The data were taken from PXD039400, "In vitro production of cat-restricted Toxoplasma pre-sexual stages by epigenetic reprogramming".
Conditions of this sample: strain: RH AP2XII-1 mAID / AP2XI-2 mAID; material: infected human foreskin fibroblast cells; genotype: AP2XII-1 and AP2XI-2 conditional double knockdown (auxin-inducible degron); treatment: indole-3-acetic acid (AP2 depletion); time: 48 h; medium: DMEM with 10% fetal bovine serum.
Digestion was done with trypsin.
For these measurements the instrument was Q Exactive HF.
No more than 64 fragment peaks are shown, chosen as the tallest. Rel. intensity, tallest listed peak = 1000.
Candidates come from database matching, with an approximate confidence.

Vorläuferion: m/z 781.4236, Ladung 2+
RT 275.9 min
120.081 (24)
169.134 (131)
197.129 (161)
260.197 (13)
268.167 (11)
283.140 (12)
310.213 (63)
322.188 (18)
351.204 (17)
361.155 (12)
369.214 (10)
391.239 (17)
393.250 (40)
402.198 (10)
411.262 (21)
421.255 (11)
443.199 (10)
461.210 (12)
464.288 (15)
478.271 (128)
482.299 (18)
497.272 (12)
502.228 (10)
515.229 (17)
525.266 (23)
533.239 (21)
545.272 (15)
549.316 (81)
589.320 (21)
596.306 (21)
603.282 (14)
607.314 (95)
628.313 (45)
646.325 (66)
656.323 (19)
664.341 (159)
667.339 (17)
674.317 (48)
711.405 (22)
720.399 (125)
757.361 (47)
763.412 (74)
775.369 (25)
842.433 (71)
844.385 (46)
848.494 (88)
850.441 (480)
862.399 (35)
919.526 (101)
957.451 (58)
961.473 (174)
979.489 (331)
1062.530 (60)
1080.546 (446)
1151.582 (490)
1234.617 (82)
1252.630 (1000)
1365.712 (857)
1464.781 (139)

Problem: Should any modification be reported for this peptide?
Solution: No.

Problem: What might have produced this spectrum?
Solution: {"PVITATQMLESMIK": "very strong, 99%"}

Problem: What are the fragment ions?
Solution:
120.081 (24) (?)
169.134 (131) (a2)
197.129 (161) (b2)
260.197 (13) (y2)
268.167 (11) (?)
283.140 (12) (?)
310.213 (63) (b3)
322.188 (18) (?)
351.204 (17) (?)
361.155 (12) (TQM internal)
369.214 (10) (?)
391.239 (17) (y3)
393.250 (40) (b4-18)
402.198 (10) (TATQ internal)
411.262 (21) (b4)
421.255 (11) (?)
443.199 (10) (?)
461.210 (12) (MLES internal)
464.288 (15) (b5-18)
478.271 (128) (y4)
482.299 (18) (b5)
497.272 (12) (?)
502.228 (10) (?)
515.229 (17) (?)
525.266 (23) (?)
533.239 (21) (?)
545.272 (15) (?)
549.316 (81) (?)
589.320 (21) (?)
596.306 (21) (?)
603.282 (14) (?)
607.314 (95) (y5)
628.313 (45) (?)
646.325 (66) (?)
656.323 (19) (?)
664.341 (159) (?)
667.339 (17) (?)
674.317 (48) (?)
711.405 (22) (b7)
720.399 (125) (y6)
757.361 (47) (?)
763.412 (74) (?)
775.369 (25) (?)
842.433 (71) (?)
844.385 (46) (?)
848.494 (88) (?)
850.441 (480) (?)
862.399 (35) (?)
919.526 (101) (?)
957.451 (58) (?)
961.473 (174) (?)
979.489 (331) (y8)
1062.530 (60) (y9-18)
1080.546 (446) (y9)
1151.582 (490) (y10)
1234.617 (82) (y11-18)
1252.630 (1000) (y11)
1365.712 (857) (y12)
1464.781 (139) (y13)